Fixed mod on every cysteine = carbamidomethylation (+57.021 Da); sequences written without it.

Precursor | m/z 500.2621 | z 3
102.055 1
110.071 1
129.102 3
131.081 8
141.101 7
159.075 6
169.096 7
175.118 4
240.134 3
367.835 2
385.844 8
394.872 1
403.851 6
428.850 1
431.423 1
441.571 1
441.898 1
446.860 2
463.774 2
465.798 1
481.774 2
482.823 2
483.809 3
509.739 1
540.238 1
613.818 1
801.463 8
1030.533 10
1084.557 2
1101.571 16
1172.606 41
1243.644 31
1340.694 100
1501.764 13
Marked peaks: {"102.06": "imm E", "131.08": "a2", "141.10": "int(AP-CO)", "159.08": "b2", "169.10": "int(AP)", "175.12": "y1", "240.13": "int(APA)", "613.82": "y13-NH3^2", "801.46": "y7", "1030.53": "y10", "1101.57": "y11", "1172.61": "y12", "1243.64": "y13", "1340.69": "y14"}
Peptide: SAPAAAGGDKEAAARR
ID confidence: strong, 90%
Other contenders: none
Modified residues: none
Calculated monoisotopic mass: 1497.7648 Da
Explained intensity: 81%
Backbone bonds with an ion: 7 of 15
Protein: Neurabin-2 (PPP1R9B, Q96SB3)
Species: Homo sapiens
Order taken from the database: S1-A2, G7-D9, K10-R15

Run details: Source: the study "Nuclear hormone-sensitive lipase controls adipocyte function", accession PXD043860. The material is from Homo sapiens. The proteins had been digested by trypsin. Which instrument? Q Exactive. Fragment peaks have been charge-reduced to 1+ wherever their charge could be determined.